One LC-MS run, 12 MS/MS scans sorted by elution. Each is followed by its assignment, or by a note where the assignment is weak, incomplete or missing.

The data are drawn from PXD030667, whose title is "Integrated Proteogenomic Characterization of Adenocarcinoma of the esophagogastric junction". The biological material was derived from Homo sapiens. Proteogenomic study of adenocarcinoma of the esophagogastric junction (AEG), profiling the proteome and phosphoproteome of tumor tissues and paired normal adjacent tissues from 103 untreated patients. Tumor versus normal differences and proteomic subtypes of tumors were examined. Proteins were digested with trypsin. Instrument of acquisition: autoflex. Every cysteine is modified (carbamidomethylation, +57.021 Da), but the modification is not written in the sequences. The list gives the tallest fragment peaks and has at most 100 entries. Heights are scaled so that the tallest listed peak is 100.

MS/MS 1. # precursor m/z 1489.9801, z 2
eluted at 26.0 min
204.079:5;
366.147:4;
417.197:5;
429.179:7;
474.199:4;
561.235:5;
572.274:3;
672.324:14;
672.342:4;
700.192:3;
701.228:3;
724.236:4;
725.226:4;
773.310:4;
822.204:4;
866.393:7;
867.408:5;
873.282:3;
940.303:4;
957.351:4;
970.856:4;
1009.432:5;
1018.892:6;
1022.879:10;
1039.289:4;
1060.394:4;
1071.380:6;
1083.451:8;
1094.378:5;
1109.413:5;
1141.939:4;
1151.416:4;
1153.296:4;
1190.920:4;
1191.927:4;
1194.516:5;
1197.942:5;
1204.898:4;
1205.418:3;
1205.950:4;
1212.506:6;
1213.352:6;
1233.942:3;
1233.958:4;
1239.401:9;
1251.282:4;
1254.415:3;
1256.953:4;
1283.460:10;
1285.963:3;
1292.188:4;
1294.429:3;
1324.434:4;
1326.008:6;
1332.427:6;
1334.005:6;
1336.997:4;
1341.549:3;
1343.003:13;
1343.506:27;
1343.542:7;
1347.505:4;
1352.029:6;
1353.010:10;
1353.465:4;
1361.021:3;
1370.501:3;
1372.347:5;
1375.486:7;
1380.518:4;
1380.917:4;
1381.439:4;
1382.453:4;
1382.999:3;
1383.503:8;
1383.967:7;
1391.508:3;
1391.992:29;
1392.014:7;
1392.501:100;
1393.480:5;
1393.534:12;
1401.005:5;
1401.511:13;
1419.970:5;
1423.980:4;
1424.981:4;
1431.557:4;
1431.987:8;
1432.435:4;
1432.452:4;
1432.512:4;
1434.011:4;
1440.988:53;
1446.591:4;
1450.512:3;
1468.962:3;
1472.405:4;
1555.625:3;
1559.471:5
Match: AFGES[Phospho]S[Phospho]TES[Phospho]DEEEEEGCGHTHCVR, 30%; else AFGES[Phospho]S[Phospho]T[Phospho]ESDEEEEEGCGHTHCVR, 25%; else AFGES[Phospho]ST[Phospho]ES[Phospho]DEEEEEGCGHTHCVR, 20%; else AFGESS[Phospho]T[Phospho]ES[Phospho]DEEEEEGCGHTHCVR, 10%
Neutral mass: 2977.946 Da
Assignments for the first candidate: y5 at 672.324, y7 at 866.393, y9 at 1083.451, y10 at 1212.506, y11 at 1341.549, y22^2 at 1380.917, b10 at 1251.282, y3-17 at 417.197, b5-98 at 474.199, b7-18 at 822.204, b10-98 at 1153.296, parent-98^2 at 1440.988

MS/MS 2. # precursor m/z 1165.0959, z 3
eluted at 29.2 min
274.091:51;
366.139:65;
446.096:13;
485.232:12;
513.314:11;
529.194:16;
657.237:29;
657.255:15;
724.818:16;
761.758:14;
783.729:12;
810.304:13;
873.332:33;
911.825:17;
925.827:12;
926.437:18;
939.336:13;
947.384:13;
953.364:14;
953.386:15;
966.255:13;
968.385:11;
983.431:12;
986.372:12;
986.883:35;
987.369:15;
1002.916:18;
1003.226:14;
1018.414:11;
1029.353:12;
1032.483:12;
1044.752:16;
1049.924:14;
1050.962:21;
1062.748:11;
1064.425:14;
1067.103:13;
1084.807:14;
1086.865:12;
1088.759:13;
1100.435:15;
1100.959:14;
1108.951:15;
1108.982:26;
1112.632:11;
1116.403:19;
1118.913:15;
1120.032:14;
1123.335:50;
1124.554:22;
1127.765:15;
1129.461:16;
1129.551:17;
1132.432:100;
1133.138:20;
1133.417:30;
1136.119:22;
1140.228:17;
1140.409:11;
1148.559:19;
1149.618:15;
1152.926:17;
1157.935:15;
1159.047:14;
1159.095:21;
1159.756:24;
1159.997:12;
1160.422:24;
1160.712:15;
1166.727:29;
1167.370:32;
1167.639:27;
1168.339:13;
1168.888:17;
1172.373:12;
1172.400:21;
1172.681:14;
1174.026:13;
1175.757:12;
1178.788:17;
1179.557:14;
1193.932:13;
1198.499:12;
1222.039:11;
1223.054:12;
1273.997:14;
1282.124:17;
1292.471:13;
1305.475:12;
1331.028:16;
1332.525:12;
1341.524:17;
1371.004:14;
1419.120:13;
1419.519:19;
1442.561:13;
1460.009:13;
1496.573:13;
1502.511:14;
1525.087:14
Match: no reliable match
Neutral mass: 3492.266 Da

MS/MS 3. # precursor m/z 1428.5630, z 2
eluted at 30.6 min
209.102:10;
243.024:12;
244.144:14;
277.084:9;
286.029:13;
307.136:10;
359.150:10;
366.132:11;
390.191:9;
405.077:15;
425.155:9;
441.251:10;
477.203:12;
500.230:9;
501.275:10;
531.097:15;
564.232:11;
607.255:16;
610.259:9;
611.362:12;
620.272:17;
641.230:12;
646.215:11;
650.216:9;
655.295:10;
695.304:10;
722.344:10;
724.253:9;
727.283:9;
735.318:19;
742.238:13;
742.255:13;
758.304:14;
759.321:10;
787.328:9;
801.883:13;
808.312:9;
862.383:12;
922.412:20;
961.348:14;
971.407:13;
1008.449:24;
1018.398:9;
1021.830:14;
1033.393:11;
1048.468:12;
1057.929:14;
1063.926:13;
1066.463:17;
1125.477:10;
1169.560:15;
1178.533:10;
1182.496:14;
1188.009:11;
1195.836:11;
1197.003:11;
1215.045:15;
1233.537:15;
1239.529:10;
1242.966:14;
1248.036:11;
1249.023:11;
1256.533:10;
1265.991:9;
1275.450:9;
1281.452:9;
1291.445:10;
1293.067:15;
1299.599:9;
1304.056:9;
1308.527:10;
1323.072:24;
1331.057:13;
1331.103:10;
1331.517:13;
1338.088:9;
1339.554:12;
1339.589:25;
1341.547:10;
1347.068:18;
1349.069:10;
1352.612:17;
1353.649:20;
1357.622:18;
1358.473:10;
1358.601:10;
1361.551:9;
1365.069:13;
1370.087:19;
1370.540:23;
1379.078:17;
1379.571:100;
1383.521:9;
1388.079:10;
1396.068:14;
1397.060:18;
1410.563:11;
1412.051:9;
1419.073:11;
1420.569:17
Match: S[Phospho]RTLS[Phospho]QSSESGTLSSGPPGHTM[Oxidation]EVSC at M+1, 65%; else S[Phospho]RT[Phospho]LSQSSESGTLSSGPPGHTM[Oxidation]EVSC at M+1, 5%; else S[Phospho]RTLSQSSES[Phospho]GTLSSGPPGHTM[Oxidation]EVSC at M+1, 5%; else S[Phospho]RTLSQSS[Phospho]ESGTLSSGPPGHTM[Oxidation]EVSC at M+1, 5%
Neutral mass: 2855.111 Da (M+1 peak)
Assignments for the first candidate: y5 at 641.230, y9 at 1033.393, y13 at 1361.551, b3 at 425.155, y6-18 at 724.253, y10-64 at 1066.463, b5-98 at 607.255, b6-98 at 735.318, b10-98 at 1125.477, b11-98 at 1182.496, b20-98^2 at 1008.449, b23-98^2 at 1197.003, parent-98^2 at 1379.078, parent-64^2 at 1396.068, parent-18^2 at 1419.073, parent-98^2 M+1 at 1379.571

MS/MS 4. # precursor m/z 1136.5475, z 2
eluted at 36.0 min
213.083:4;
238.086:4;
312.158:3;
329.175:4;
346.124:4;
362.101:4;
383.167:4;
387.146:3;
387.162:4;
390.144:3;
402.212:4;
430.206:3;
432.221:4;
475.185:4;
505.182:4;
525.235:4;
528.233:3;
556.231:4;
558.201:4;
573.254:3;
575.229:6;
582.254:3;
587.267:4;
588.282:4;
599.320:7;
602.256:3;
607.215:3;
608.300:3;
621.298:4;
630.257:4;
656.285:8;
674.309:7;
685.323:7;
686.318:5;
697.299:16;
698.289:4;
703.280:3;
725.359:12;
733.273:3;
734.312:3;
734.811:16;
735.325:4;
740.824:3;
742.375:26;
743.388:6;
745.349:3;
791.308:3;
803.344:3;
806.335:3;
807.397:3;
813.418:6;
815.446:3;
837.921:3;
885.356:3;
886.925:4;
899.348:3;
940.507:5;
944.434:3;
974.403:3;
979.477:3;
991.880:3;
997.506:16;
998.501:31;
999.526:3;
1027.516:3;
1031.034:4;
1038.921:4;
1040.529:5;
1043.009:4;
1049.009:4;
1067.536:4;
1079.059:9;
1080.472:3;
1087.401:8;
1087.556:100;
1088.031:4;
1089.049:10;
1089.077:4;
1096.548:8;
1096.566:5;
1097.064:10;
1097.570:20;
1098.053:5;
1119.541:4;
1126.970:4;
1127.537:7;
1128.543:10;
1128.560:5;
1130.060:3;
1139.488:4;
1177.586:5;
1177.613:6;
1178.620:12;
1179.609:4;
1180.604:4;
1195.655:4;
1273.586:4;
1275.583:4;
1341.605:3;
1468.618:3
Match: MQAVASPVRPAS[Phospho]PSAPLQDNR, 70%
Neutral mass: 2271.080 Da
Assignments: y6 at 742.375, y7 at 813.418, y9 at 997.506, b4 at 430.206, b6 at 588.282, b7 at 685.323, b9 at 940.507, b12 at 1275.583, y3-17 at 387.162, y6-17 at 725.359, y9-18 at 979.477, y19-17^2 at 998.501, b12-98 at 1177.613, a4 at 402.212, parent-98^2 at 1087.556, parent-18^2 at 1127.537

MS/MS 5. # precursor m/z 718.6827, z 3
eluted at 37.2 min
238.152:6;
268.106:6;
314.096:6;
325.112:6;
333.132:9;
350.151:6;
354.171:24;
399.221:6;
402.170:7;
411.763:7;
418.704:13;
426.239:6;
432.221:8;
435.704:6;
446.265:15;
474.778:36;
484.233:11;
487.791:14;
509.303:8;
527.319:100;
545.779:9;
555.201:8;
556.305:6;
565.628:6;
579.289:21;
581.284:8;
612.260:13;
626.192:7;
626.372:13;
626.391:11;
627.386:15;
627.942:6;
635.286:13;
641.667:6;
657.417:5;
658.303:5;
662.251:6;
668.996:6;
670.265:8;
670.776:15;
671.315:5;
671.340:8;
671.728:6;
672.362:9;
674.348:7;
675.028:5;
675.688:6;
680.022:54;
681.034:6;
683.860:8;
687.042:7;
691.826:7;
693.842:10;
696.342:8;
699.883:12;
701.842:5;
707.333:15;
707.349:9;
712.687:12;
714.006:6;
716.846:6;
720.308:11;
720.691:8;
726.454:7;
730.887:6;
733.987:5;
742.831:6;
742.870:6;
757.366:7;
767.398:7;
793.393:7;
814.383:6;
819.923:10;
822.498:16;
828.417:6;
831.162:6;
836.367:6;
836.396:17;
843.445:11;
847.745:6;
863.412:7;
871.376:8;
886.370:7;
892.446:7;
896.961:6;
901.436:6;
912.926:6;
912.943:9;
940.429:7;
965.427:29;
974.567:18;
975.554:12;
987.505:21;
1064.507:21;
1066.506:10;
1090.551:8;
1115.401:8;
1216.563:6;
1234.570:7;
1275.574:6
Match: PQQPQQEEVTS[Phospho]PVVPPSVK, 95%
Molecular formula: C91H149N24O34P | Precursor error: -6.6 ppm | Bond coverage: 9 of 18 | Neutral mass: 2153.026 Da | Order taken from the database: P1-Q3, P4-Q5, T10-S11, P12-V13, P15-K19
Assignments: y5 at 527.319, y6 at 626.391, y8 at 822.498, y8^2 at 411.763, y10 at 1090.551, y10^2 at 545.779, b3 at 354.171, b5 at 579.289, b6 at 707.349, b7 at 836.396, b8 at 965.427, b9 at 1064.507, y5-18 at 509.303, y9-98^2 at 446.265, y16-17^2 at 892.446, b11-98 at 1234.570, parent-18^3 at 712.687, PQQEE internal at 612.260

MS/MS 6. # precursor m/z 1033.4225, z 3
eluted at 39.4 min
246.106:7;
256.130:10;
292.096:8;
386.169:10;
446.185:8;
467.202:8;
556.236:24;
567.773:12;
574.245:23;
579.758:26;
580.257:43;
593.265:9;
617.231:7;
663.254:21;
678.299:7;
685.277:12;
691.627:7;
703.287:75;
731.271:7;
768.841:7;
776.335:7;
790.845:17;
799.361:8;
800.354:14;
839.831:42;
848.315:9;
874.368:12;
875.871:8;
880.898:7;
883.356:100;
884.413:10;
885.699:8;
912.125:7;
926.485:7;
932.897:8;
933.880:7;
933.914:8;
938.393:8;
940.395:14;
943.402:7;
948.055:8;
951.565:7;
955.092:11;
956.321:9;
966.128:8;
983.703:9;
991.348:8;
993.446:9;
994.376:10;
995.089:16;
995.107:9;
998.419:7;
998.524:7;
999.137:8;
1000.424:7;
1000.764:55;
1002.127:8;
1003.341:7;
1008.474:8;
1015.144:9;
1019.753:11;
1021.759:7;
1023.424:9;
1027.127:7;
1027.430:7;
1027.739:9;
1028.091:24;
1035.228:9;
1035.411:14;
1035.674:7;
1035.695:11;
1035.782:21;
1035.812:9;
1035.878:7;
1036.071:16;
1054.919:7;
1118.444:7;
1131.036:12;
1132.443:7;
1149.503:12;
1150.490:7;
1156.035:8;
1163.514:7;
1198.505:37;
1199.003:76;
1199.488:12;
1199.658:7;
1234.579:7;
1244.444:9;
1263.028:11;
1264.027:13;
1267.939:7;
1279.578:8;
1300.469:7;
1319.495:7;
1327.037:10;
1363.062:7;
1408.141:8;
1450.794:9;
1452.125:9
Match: TSADAQEPAS[Phospho]PVVSPQQS[Phospho]PPTS[Phospho]PHTWR, 65%; else TSADAQEPAS[Phospho]PVVSPQQS[Phospho]PPTSPHT[Phospho]WR, 15%; else TSADAQEPAS[Phospho]PVVSPQQS[Phospho]PPT[Phospho]SPHTWR, 5%
Neutral mass: 3097.246 Da
Assignments for the first candidate: y9^2 at 579.758, y10^2 at 663.254, y13^2 at 839.831, y14^2 at 883.356, y15^2 at 932.897, y20^2 at 1198.505, y21^2 at 1263.028, y22^2 at 1327.037, b5 at 446.185, b6 at 574.245, b7 at 703.287, b8 at 800.354, y11-98^2 at 678.299, y13-98^2 at 790.845, y14-18^2 at 874.368, y20-98^2 at 1149.503, b6-18 at 556.236, b7-18 at 685.277, b10-98 at 940.395, parent-98^3 at 1000.764, parent-18^3 at 1027.430, parent-17^3 at 1027.739, ADAQ internal at 386.169, y20^2 M+1 at 1199.003

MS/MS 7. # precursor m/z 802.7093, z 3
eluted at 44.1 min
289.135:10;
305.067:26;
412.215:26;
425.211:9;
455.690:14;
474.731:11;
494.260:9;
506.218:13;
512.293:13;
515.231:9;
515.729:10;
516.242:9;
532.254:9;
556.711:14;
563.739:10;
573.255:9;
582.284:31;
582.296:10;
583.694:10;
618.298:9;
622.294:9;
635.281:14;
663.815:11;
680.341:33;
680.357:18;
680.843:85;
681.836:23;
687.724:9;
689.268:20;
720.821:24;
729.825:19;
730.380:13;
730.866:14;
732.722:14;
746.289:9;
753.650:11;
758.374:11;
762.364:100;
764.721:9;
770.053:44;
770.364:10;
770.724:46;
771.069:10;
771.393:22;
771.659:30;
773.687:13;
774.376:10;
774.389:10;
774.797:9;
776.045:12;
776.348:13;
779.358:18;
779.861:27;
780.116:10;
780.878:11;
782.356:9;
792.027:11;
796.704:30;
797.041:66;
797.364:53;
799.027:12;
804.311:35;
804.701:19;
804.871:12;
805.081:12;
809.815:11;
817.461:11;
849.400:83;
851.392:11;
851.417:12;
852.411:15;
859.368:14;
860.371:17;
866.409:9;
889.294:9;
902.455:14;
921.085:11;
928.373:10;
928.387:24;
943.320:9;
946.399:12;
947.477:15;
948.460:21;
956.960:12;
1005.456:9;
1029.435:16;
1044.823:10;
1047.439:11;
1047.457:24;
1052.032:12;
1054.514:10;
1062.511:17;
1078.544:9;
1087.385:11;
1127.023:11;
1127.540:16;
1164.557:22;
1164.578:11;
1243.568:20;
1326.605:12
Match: HS[Phospho]PLSSGISTPVTNVSPMHLQH, 85%; else HSPLS[Phospho]SGISTPVTNVSPMHLQH, 10%
Molecular formula: C100H161N30O35PS | Precursor error: -5.7 ppm | Bond coverage: 12 of 21 | Neutral mass: 2405.106 Da | Order taken from the database: H1-S2, P3-S6, P11-V12, P17-H19, L20-H22
Assignments for the first candidate: y6 at 762.364, y7 at 849.400, y7^2 at 425.211, y8 at 948.460, y8^2 at 474.731, y9 at 1062.511, y10^2 at 582.284, y12^2 at 680.341, y13^2 at 730.866, y14^2 at 774.389, b2 at 305.067, b6 at 689.268, b7 at 746.289, b8 at 859.368, b9 at 946.399, b10 at 1047.457, b12 at 1243.568, b12^2 at 622.294, b14^2 at 729.825, b15^2 at 779.358, b19^2 at 1005.456, b9-18 at 928.387, b10-18 at 1029.435, b10-18^2 at 515.231, b13-18 at 1326.605, b13-18^2 at 663.815, b14-98^2 at 680.843, b14-18^2 at 720.821, b15-98^2 at 730.380, b15-18^2 at 770.364, parent-98^3 at 770.053, parent-18^3 at 796.704, parent-17^3 at 797.041, PVTN internal at 412.215, b10-18^2 M+1 at 515.729, b15^2 M+1 at 779.861

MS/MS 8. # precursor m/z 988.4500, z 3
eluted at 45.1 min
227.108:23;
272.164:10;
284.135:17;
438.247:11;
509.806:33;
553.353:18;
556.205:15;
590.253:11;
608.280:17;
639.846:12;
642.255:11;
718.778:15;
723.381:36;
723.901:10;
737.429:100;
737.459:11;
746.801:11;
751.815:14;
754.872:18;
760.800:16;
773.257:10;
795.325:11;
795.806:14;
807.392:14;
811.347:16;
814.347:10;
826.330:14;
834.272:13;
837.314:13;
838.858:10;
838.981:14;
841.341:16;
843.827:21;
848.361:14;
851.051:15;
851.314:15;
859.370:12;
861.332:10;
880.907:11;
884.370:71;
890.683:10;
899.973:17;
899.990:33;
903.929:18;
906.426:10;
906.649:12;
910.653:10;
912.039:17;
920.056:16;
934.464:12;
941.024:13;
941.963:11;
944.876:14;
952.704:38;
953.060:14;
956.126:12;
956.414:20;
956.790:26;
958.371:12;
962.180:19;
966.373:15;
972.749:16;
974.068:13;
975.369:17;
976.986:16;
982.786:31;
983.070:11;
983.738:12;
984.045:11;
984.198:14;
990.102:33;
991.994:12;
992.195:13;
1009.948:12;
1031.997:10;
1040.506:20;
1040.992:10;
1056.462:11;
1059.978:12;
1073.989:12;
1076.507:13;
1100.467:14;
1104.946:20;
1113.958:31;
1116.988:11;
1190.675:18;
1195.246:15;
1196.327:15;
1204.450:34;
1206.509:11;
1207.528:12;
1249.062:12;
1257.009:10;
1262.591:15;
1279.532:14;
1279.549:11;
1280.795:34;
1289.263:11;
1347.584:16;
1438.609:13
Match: unassigned
Neutral mass: 2962.328 Da

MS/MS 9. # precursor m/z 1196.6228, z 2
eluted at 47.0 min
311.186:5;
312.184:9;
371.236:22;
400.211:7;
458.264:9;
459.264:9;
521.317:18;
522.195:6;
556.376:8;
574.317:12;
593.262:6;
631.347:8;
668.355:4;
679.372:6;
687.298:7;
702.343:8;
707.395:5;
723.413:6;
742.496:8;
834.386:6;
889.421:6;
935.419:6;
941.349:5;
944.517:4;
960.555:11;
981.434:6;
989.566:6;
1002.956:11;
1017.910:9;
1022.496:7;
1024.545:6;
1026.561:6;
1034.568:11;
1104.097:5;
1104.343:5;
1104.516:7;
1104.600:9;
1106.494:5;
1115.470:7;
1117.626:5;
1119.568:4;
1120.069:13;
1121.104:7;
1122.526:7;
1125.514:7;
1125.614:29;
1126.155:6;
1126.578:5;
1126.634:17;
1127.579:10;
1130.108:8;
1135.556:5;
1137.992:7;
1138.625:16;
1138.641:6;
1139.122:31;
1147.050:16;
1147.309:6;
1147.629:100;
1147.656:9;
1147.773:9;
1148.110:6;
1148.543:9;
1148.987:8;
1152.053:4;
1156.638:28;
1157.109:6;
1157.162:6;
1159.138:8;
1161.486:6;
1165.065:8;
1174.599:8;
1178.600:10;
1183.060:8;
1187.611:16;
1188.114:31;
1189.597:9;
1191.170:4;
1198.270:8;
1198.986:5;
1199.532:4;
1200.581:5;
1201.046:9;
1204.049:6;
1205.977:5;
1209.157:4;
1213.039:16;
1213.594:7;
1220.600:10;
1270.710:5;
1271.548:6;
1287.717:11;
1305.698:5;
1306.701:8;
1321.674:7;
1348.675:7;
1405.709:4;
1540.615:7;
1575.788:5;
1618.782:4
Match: PGRPLSPANVPALPGETVTS[Phospho]PVR, 25%; else PGRPLSPANVPALPGET[Phospho]VTSPVR, 15%; else PGRPLSPANVPALPGETVT[Phospho]SPVR, 15%
Neutral mass: 2391.231 Da
Assignments for the first candidate: y3 at 371.236, y10 at 1122.526, y13^2 at 702.343, y21^2 at 1119.568, y22^2 at 1148.110, b3 at 311.186, b5 at 521.317, b10 at 989.566, b13 at 1270.710, y10-98 at 1024.545, y10-18 at 1104.516, y13-98 at 1305.698, parent-98^2 at 1147.629, parent-18^2 at 1187.611, parent-17^2 at 1188.114, y13-98 M+1 at 1306.701

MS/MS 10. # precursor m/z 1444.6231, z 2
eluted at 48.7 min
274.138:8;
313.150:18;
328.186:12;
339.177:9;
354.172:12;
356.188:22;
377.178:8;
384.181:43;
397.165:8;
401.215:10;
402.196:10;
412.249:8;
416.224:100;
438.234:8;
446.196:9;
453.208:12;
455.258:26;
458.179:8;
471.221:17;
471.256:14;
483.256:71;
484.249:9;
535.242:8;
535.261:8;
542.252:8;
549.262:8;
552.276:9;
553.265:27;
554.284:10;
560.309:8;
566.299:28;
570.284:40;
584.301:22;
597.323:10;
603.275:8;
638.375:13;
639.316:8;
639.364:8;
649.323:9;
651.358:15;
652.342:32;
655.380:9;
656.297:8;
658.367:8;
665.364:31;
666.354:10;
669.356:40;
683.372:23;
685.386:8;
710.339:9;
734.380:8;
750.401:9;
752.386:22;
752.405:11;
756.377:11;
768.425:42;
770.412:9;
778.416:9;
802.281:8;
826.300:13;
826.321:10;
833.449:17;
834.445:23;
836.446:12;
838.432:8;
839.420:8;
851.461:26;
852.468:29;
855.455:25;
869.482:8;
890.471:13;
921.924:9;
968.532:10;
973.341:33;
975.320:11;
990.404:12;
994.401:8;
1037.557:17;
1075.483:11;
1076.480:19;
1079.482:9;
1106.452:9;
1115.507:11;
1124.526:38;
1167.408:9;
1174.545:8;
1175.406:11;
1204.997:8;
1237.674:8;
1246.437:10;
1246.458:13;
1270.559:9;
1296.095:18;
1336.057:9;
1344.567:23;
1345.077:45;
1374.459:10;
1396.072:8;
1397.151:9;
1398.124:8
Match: SIPTNAVSVVSSVDSAQASDM[Oxidation]GGES[Phospho]PGSR, 90%
Molecular formula: C112H187N34O51PS | Precursor error: -7.8 ppm | Bond coverage: 11 of 28 | Neutral mass: 2887.232 Da | Order taken from the database: S1-I2, P3-A6, S11-Q17, S19-D20, G22-S25, P26-R29
Assignments: y4 at 416.224, y8 at 826.300, y9 at 973.341, y11 at 1175.406, y12 at 1246.437, y27^2 at 1344.567, b6 at 584.301, b7 at 683.372, b8 at 770.412, b9 at 869.482, b10 at 968.532, y10-98 at 990.404, y27-17^2 at 1336.057, b6-18 at 566.299, b7-18 at 665.364, b7-17 at 666.354, b8-18 at 752.386, b9-18 at 851.461, b11-18 at 1037.557, a7 at 655.380, VSS internal at 274.138, PTN internal at 313.150, PTNAV internal at 483.256, PTNAVS internal at 570.284, b9-18 M+1 at 852.468, y27^2 M+1 at 1345.077

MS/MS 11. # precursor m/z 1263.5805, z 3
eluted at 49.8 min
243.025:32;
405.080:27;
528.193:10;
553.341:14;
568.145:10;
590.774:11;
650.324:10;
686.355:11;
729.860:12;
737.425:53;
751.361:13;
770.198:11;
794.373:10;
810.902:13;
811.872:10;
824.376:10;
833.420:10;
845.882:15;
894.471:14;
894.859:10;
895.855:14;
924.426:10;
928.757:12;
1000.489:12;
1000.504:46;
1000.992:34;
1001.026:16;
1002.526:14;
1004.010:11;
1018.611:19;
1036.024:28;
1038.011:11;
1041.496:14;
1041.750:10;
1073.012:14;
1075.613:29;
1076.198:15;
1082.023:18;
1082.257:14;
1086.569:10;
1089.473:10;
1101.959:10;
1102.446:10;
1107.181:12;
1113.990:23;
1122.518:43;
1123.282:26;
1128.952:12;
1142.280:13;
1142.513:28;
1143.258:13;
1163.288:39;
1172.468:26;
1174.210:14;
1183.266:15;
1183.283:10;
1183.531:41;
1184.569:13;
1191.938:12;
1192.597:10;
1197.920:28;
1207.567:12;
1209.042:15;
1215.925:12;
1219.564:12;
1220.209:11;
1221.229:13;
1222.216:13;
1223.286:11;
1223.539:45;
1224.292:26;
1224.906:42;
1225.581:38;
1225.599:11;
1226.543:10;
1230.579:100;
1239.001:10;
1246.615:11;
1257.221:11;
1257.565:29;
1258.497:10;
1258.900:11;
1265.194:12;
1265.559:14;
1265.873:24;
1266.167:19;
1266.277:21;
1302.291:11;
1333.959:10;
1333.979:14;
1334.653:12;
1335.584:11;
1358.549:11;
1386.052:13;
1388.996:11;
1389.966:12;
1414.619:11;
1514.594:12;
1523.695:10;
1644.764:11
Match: T[Phospho]SLSSLRSEHSN[Deamidated]GT[Phospho]VAPDSPASPASDGPALPSPAIPR at M+1, 45%
Neutral mass: 3787.720 Da (M+1 peak)
Assignments: y5 at 553.341, y7 at 737.425, y10 at 1018.611, y11 at 1075.613, y19^2 at 894.471, y21^2 at 1000.504, y22^2 at 1036.024, b11 at 1265.559, b16^2 at 894.859, b16-98^2 at 845.882, parent-98^3 at 1230.579, parent-18^3 at 1257.221, parent-17^3 at 1257.565

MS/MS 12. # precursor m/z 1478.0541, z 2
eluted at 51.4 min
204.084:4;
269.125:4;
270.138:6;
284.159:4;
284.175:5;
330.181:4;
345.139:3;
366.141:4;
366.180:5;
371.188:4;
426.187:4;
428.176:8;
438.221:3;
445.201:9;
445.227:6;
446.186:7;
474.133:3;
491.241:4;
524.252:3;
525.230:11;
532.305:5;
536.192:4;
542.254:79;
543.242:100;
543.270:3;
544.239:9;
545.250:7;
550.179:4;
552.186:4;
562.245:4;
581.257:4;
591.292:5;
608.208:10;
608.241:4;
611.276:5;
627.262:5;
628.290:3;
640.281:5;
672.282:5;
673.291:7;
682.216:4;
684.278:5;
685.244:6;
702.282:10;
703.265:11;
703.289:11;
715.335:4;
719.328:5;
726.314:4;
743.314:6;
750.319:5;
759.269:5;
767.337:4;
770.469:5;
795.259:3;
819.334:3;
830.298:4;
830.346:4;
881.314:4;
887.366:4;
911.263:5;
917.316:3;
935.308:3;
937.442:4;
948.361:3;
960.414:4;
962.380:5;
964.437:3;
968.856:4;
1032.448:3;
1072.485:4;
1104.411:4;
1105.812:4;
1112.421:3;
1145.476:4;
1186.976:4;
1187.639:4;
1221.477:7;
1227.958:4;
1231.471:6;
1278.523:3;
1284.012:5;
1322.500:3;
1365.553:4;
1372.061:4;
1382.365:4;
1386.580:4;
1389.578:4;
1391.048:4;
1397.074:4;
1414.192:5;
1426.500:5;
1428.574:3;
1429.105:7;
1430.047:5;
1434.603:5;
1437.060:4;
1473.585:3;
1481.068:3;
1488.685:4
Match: DGAELGEAGGST[Phospho]PNTVT[Phospho]M[Oxidation]EMQCPPGNAS at M+1, 30%; else DGAELGEAGGST[Phospho]PNT[Phospho]VTM[Oxidation]EMQCPPGNAS at M+1, 15%; else DGAELGEAGGS[Phospho]TPNTVT[Phospho]M[Oxidation]EMQCPPGNAS at M+1, 10%; else DGAELGEAGGS[Phospho]T[Phospho]PNTVTM[Oxidation]EMQCPPGNAS at M+1, 10%
Neutral mass: 2954.094 Da (M+1 peak)
Assignments for the first candidate: y5 at 445.201, y6 at 542.254, y7 at 702.282, y8 at 830.346, b6 at 543.242, b7 at 672.282, b8 at 743.314, y5-17 at 428.176, y6-18 at 524.252, y7-18 at 684.278, b6-18 at 525.230, parent-98^2 at 1428.574, PGN internal at 269.125, GAEL internal at 371.188, b7 M+1 at 673.291, y7 M+1 at 703.289